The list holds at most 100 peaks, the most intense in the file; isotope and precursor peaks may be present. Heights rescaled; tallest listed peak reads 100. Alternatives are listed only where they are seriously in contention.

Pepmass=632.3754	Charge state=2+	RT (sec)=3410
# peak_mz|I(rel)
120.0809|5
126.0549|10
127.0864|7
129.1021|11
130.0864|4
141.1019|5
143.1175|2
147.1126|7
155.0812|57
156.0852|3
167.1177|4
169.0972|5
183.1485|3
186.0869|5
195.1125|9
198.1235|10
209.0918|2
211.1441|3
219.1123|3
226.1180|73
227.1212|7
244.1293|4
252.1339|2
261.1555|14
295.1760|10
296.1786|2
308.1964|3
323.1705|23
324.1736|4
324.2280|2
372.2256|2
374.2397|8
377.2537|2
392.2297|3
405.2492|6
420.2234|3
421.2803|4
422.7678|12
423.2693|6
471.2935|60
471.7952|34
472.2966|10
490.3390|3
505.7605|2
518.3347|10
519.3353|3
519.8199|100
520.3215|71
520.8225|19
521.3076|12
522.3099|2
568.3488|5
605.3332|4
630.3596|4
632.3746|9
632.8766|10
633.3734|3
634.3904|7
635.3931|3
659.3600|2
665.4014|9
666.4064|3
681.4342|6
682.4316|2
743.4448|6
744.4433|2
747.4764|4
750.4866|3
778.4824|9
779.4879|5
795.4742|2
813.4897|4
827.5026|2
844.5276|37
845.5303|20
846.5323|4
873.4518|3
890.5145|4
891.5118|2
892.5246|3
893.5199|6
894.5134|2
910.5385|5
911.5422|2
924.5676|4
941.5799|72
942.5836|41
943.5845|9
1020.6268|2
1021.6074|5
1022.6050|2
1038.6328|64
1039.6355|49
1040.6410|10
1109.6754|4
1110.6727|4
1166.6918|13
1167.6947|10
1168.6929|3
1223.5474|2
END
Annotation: y9(2+) 519.8199, b3 226.1180, y8 941.5799, y9(2+) iso1 520.3215, y9 1038.6328, y8(2+) 471.2935, b2 155.0812, y9 iso1 1039.6355, y8 iso1 942.5836, y7 844.5276, y8(2+) iso1 471.7952, b4 323.1705, y7 iso1 845.5303, y9(2+) iso2 520.8225, y2 261.1555, y11 1166.6918, y7(2+) 422.7678, y4 521.3076, y1-H2O 129.1021, y11 iso1 1167.6947, y9 iso2 1040.6410, a4 295.1760, a3 198.1235, parent(2+) iso1 632.8766, internal PPPLL 518.3347, y8(2+) iso2 472.2966, internal PP 195.1125, y8 iso2 943.5845, internal PPPLLF 665.4014, parent(2+) 632.3746, y3 374.2397, y5 634.3904, b3 iso1 227.1212, a2 127.0864, y1 147.1126, internal PPPL 405.2492, internal PPLLFL 681.4342, y7(2+) iso1 423.2693, b8 743.4448, internal AP-CO 141.1019, immonium F 120.0809, internal PPLLF 568.3488, y9-NH3 1021.6074, internal AP 169.0972, y10 iso1 1110.6727, internal PP-CO 167.1177, b9 890.5145, internal PPLL 421.2803, y10 1109.6754, b7 630.3596, b4 iso1 324.1736, y2-NH3 244.1293, y1-NH3 130.0864, y7 iso2 846.5323, y6 747.4764, b2 iso1 156.0852, y5 iso1 635.3931, internal PPL 308.1964, internal PPPLLF iso1 666.4064, b5 420.2234, internal PL-CO 183.1485, a5 392.2297, internal PPPLL iso1 519.3353, parent(2+) iso2 633.3734, y11 iso2 1168.6929, internal PL 211.1441, internal PLL 324.2280, y4 iso1 522.3099, b8 iso1 744.4433, a4 iso1 296.1786, b9 iso1 891.5118, y7-NH3 827.5026, y9-NH3 iso1 1022.6050, internal PPLLFL iso1 682.4316
Possible peptides:
  PGAPPPLLFLNK (prob. 99%)
Modified residues: none
Elemental formula: C62H98N14O14
Precursor error: -1.9 ppm
Neutral mass: 1262.736 Da

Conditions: Biological source: Homo sapiens. Dissociation method: HCD.